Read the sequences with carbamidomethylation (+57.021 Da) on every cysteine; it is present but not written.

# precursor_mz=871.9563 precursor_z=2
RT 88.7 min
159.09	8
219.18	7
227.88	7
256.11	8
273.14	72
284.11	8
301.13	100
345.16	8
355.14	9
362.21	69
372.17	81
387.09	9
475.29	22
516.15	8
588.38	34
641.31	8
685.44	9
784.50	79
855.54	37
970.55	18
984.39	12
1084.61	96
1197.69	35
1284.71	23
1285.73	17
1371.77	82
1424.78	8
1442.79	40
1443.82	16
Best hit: NWASSINDAPVLISQK [secure, 99%]
Calculated mass: 1741.8999 Da
Precursor mass error: -1.1 ppm
Bonds covered: 11 of 15
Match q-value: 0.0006
From protein: Complement component C9 (C9, P02748)
Protein positions: 457-472
Cleavage: one end was not made by the enzyme
Annotated peaks: 159.09 [immonium W] | 273.14 [a2] | 284.11 [b2-NH3] | 301.13 [b2] | 355.14 [b3-NH3] | 362.21 [y3] | 372.17 [b3] | 475.29 [y4] | 588.38 [y5] | 641.31 [b6-H2O] | 784.50 [y7] | 855.54 [y8] | 970.55 [y9] | 1084.61 [y10] | 1197.69 [y11] | 1284.71 [y12] | 1371.77 [y13] | 1424.78 [y14-H2O] | 1442.79 [y14]

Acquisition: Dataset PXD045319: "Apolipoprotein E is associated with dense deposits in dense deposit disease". The analysed material came from Homo sapiens. Sample details: material: laser-microdissected glomeruli (FFPE kidney biopsy); clinical group: C3 glomerulonephritis. Proteins were cut into peptides with trypsin.